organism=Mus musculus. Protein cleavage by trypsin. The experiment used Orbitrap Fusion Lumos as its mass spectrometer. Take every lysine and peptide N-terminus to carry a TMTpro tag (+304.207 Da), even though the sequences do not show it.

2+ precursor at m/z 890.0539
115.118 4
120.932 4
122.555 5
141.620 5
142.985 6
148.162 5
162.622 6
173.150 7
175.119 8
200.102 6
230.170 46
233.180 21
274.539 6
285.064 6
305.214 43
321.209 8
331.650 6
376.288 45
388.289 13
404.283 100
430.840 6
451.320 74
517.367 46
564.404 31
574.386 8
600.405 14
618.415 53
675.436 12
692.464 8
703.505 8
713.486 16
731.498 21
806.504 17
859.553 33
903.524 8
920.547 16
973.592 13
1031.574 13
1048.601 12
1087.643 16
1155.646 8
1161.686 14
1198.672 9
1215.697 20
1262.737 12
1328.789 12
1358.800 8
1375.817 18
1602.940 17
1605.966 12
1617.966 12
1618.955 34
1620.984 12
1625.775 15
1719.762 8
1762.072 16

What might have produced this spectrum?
{"VLTLQNNQLK": "almost certain"}

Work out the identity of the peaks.
- 451.32: y1
- 564.40: y2
- 692.46: y3
- 806.50: y4
- 920.55: y5
- 1048.60: y6
- 1161.69: y7
- 1262.74: y8
- 1375.82: y9
- 404.28: b1
- 517.37: b2
- 618.42: b3
- 731.50: b4
- 859.55: b5
- 973.59: b6
- 1087.64: b7
- 1215.70: b8
- 1328.79: b9
- 675.44: y3-NH3
- 903.52: y5-NH3
- 1031.57: y6-NH3
- 1358.80: y9-NH3
- 600.41: b3-H2O
- 713.49: b4-H2O
- 1198.67: b8-NH3
- 376.29: a1
- 703.51: a4
- 305.21: intact tag

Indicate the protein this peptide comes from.
Leucine-rich repeat-containing G-protein coupled receptor 4 (Lgr4, A2ARI4), residues 109 to 118.

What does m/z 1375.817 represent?
Ion: y9. m/z: 1375.817. Corresponds to the last 9 residues (LTLQNNQLK), charge 1+.